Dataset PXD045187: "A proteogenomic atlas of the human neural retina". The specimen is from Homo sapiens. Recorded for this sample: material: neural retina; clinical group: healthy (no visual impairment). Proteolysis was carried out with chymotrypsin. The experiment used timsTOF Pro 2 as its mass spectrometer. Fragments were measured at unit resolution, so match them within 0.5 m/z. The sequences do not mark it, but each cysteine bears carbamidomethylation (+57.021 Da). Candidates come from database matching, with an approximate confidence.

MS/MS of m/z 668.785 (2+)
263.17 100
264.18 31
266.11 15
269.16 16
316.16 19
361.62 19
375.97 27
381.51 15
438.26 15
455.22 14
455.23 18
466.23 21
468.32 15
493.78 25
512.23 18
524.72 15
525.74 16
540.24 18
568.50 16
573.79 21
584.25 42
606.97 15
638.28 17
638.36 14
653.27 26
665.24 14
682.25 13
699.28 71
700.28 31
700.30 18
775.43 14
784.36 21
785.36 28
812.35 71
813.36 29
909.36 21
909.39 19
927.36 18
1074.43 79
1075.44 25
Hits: no reliable match